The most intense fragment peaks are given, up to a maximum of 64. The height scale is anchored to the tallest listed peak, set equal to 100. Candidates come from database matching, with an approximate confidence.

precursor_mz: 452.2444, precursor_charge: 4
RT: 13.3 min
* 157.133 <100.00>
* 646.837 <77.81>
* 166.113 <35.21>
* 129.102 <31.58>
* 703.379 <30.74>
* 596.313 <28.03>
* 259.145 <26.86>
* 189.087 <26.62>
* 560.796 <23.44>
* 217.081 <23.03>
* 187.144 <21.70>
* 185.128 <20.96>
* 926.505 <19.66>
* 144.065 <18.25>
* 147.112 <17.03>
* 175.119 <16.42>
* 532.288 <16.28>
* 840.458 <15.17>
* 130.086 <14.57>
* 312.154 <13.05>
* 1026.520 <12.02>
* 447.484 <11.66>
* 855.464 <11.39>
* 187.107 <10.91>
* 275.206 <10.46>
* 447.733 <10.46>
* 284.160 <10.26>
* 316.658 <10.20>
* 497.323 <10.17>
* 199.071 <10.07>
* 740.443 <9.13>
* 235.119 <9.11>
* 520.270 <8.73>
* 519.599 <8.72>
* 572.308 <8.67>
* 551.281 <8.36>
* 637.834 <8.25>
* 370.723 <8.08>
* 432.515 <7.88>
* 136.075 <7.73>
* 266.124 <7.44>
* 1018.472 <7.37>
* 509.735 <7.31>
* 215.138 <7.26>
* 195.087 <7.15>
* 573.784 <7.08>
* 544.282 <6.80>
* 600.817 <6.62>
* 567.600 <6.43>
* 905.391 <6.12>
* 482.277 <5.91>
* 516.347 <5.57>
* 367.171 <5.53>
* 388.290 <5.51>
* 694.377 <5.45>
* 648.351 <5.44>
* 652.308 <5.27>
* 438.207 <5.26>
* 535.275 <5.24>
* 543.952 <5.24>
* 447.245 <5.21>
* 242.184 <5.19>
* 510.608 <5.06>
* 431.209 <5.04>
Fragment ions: 147.112 [y1 +K], 275.206 [y2 +K], 388.290 [y3 +L], 516.347 [y4 +Q], 740.443 [y6 +SH], 370.723 [y6++], 855.464 [y7 +D], 926.505 [y8 +A], 532.288 [y9++ +H], 560.796 [y10++ +G], 596.313 [y11++ +A], 646.837 [y12++ +T], 703.379 [y13++ +I], 185.128 [b2 +AI], 129.102 [y1-H2O], 130.086 [y1-NH3], 637.834 [y12-H2O++], 694.377 [y13-H2O++], 157.133 [a2], 187.144 [TI-CO internal], 189.087 [DT-CO internal], 195.087 [GH internal], 199.071 [DT-H2O internal], 215.138 [TI internal], 217.081 [DT internal], 242.184 [LK internal], 266.124 [HQ internal], 367.171 [TAGH internal], 431.209 [DTIT internal]
Putative peptide: AIDTITAGHADSHQLKK
Match probability: 99%
Modifications: none
Formula: C77H128N24O26
Calculated monoisotopic mass: 1804.9432 Da
Mass error: +2.9 ppm
Protein's organism: Caulobacter vibrioides
Neutral mass: 1804.948 Da
Order not fixed by the main ion series: A1-I2, D3-T4, S12-H13

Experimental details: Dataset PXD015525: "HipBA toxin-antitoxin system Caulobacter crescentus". This one is from Caulobacter vibrioides NA1000. Cells lysed by pressure disruption, TCA/acetone protein precipitation, Lys-C/trypsin digestion, SCX fractionation, Fe-IMAC phosphopeptide enrichment; nano-LC C18 reversed phase, Q Exactive data-dependent MS/MS, positive mode. Sample conditions: strain: NA1000; material: cells; genotype: wild type; time: exponential phase; medium: PYE; extract: SCX fraction, IMAC phosphopeptide enrichment. The digestion used trypsin. Mass spectrometer Q Exactive, fragmentation HCD.